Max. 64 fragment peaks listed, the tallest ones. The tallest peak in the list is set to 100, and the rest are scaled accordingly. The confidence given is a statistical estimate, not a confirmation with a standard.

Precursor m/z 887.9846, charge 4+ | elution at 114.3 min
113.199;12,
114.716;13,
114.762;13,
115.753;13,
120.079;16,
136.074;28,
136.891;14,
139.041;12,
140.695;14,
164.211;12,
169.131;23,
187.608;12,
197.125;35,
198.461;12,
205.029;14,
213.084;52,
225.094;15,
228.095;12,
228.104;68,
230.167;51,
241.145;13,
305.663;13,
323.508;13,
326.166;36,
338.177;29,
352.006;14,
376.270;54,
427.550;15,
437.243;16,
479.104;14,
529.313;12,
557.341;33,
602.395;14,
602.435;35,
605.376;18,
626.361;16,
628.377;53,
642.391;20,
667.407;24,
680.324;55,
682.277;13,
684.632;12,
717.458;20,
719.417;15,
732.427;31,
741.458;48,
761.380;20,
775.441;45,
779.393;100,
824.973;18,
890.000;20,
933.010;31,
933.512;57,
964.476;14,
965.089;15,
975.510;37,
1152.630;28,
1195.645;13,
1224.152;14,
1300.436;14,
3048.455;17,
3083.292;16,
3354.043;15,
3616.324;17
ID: SHLVNEVPVLASPDLLSEVSEMK[TMT6plex]QDLIK[TMT6plex]
Chance of being right: 99%
PTMs: a TMT 6/10/11-plex tag on K23 and a TMT 6/10/11-plex tag on K28
Chemical formula: C152[13C]8H268N36[15N]2O49S
Bond coverage: 14 of 27
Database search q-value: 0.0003
Observed mass: 3547.909 Da
Residues the ladder does not order: S1-H2, N5-E6, P8-V9, L10-A11, S12-L16, S17-E18, S20-E21, M22-Q24
Ions assigned:
- b(2)+, 225.094
- intact tag, 230.167
- int(EVP), 326.166
- b(3)+, 338.177
- y(1)+, 376.270
- b(4)+, 437.243
- y(3)+, 602.435
- y(7)++, 667.407
- b(6)+, 680.324
- y(4)+, 717.458
- b(7)-H2O+, 761.380
- y(9)++, 775.441
- b(7)+, 779.393
- y(10)++, 824.973
- y(12)++, 933.010
- y(12)++ iso1, 933.512
- b(9)+, 975.510
- y(17)++, 1195.645

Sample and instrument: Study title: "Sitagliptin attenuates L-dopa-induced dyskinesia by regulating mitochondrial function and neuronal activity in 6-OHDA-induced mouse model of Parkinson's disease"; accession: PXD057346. The analysed material came from Mus musculus. The study tests whether sitagliptin, an antidiabetic drug, reduces L-dopa-induced dyskinesia in a mouse model of Parkinson's disease made by unilateral 6-OHDA lesion. Lesioned mice received L-dopa with vehicle or with sitagliptin for 11 days, and striatal proteomes were compared by TMT 11-plex labelling with high-pH fractionation. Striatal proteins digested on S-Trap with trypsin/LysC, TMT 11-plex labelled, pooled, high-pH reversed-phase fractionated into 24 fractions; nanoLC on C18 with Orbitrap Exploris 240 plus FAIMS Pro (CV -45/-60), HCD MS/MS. Sample conditions: run type: fraction series; material: striatum; mixed conditions: vehicle + L-dopa and sitagliptin + L-dopa; fraction: fraction 05. The proteins had been digested by trypsin. For these measurements the instrument was Orbitrap Exploris 240 and fragmentation was done by HCD.